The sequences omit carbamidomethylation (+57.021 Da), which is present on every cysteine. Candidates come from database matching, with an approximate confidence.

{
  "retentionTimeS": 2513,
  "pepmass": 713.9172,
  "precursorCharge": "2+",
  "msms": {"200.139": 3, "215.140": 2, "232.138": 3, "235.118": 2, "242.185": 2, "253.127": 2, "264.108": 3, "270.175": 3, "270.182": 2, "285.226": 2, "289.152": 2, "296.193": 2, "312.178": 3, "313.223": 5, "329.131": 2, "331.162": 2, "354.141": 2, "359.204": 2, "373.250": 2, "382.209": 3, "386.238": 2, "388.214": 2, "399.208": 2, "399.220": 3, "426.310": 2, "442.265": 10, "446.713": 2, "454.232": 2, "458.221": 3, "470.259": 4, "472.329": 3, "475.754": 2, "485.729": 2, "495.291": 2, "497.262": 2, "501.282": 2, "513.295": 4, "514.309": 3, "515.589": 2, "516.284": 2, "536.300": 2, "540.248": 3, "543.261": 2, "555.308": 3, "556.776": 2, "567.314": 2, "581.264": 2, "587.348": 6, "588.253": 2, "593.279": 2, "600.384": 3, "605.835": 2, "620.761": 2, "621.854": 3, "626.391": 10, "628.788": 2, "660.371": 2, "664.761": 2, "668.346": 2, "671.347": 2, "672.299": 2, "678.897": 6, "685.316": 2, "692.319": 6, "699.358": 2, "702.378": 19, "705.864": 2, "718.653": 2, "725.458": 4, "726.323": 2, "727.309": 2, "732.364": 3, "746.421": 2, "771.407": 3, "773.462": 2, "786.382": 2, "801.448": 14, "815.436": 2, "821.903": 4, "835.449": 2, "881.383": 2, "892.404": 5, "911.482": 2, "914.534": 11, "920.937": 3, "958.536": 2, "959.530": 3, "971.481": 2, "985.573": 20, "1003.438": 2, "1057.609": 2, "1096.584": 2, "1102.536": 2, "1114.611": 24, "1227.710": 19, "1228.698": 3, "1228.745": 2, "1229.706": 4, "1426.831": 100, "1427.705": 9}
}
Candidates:
  AKLEALVDDLIAR: 99%
Error: +0.5 ppm
Share of listed intensity explained: 57%
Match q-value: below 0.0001
Protein: Chaperone protein DnaK (dnaK, P20442)
Neutral mass: 1425.820 Da
Order taken from the database: A1-K2, L10-R13
Explained peaks:
472.329  y4
587.348  y5
702.378  y6
801.448  y7
914.534  y8
985.573  y9
1114.611  y10
1227.710  y11
200.139  b2
313.223  b3
442.265  b4
513.295  b5
626.391  b6
725.458  b7
1096.584  y10-H2O
605.835  y11-NH3++
296.193  b3-NH3
495.291  b5-H2O
285.226  a3
1426.831  precursor

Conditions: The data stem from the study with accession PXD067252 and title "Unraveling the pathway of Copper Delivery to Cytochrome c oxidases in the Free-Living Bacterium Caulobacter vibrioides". Sample organism: Caulobacter vibrioides NA1000. Experimental condition: strain: NA1000; material: whole cells. Proteolysis was carried out with trypsin. MS/MS acquired on timsTOF Pro.